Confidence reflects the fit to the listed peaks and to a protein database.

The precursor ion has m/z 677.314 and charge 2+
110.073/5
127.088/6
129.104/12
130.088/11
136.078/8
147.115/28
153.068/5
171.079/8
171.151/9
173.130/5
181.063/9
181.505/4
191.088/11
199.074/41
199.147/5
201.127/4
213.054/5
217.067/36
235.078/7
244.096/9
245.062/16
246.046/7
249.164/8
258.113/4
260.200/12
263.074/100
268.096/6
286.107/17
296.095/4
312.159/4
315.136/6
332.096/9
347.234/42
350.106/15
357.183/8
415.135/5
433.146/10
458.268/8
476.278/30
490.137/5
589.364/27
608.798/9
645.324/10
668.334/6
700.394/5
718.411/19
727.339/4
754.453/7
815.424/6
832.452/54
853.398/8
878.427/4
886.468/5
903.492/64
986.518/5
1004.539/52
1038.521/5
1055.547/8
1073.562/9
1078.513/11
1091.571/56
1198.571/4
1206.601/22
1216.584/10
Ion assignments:
y1	147.12
y2	260.20
y3	347.23
y4	476.28
y5	589.36
y6	718.41
y7	832.45
y8	903.49
y9	1004.54
y10	1091.57
y11	1206.60
b2	263.07
b3	350.11
y1-H2O	129.10
y1-NH3	130.09
y4-H2O	458.27
y6-H2O	700.39
y7-NH3	815.42
y8-NH3	886.47
y10-H2O	1073.56
b2-CH4SO	199.07
b2-H2O	245.06
b3-CH4SO	286.11
b3-H2O	332.10
b4-H2O	433.15
a2	235.08
parent-CH4SO(2+)	645.32
internal-SI-CO	173.13
internal-SI	201.13
internal-NE	244.10
internal-ANE	315.14
internal-NEL	357.18
Candidates, best first: {"M[+15.9949]DSTANELESIK": 0.99}
Bond coverage: 11 of 11
From protein: Protein disulfide-isomerase (Pdi, P54399)
Organism: Drosophila melanogaster
Precursor neutral mass: 1352.613 Da

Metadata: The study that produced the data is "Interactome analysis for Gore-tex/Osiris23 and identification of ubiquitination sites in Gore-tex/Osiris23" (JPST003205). The sample comes from Drosophila melanogaster. Experimental condition: strain: Schneider 2 (S2) cells; material: cultured cells; medium: Sf-900II serum-free medium. Enzymatic digestion was performed using trypsin.